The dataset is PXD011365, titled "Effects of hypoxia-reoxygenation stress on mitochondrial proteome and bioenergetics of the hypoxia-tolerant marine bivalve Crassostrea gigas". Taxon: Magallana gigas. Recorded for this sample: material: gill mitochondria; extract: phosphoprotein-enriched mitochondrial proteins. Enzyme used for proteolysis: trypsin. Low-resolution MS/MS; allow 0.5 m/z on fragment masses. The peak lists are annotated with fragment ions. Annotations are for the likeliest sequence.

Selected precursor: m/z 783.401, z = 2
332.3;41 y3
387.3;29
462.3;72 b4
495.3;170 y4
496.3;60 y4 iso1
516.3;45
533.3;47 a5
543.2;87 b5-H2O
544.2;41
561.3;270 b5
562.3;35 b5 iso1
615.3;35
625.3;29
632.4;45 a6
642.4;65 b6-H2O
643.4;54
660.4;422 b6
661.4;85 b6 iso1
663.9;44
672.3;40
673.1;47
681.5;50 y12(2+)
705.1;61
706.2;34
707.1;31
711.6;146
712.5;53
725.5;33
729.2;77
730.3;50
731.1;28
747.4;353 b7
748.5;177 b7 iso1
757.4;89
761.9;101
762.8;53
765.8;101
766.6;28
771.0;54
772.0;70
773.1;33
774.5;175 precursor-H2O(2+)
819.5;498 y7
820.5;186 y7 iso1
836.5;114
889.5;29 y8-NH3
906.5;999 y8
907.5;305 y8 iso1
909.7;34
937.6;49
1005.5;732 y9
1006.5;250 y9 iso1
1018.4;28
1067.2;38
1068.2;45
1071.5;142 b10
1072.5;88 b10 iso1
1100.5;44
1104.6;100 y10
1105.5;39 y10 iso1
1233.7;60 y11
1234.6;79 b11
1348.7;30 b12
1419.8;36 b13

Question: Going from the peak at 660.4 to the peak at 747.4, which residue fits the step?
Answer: The gap comes to 87.0. The residue that fits is serine (S), residue mass 87.0.

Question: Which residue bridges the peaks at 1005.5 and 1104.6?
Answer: gap=99.1; residue=valine (V); residue mass=99.1

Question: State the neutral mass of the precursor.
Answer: Neutral mass: 1564.787 Da; formula: (m/z − 1.00728) × 2.

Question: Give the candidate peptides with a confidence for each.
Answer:
* GFQEVVSPNIYNAK: high, 99%

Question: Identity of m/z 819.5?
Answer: The signal at m/z 819.5 corresponds to y7, namely the last 7 residues (PNIYNAK), charge 1+.

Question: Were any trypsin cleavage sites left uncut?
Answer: No missed cleavages.

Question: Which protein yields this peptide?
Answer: threonine--tRNA ligase (A0A8W8HP85), residues 358 to 371; the same sequence is also encoded elsewhere (other genes: 6).